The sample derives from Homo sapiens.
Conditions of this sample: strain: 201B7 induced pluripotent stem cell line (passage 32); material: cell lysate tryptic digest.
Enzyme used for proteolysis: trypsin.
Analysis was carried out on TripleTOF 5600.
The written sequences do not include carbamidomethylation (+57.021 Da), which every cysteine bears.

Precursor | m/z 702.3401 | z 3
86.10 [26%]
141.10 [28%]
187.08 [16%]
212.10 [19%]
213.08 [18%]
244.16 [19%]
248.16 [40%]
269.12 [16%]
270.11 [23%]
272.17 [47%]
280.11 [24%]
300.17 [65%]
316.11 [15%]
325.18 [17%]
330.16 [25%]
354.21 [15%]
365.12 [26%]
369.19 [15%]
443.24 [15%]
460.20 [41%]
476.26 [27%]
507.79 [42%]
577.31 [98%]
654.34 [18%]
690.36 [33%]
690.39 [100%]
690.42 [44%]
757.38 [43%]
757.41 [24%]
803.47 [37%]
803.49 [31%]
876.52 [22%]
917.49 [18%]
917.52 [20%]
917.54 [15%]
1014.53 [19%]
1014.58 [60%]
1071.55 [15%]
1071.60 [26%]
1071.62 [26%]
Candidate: IWCFGPDGTGPNILTDITK (prob. 99%)
Mods: only the fixed ones
Matched intensity: 64%
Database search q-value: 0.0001
From protein: Elongation factor 2 (EEF2, P13639)
Measured neutral mass: 2103.998 Da
Order not shown by the fragments: I1-W2, F4-T9, D16-I17, T18-K19
Annotation: y2 at 248.16 | y4 at 476.26 | y5 at 577.31 | y6 at 690.39 | y7 at 803.49 | y8 at 917.52 | y9 at 1014.58 | y9 2+ at 507.79 | y10 at 1071.60 | b2 at 300.17 | b3 at 460.20 | a2 at 272.17 | PN internal at 212.10 | GPN internal at 269.12 | GPD internal at 270.11 | PNI internal at 325.18 | LTD internal at 330.16 | CFG internal at 365.12 | ILTD internal at 443.24 | PNILTD internal at 654.34 | imm L/I at 86.10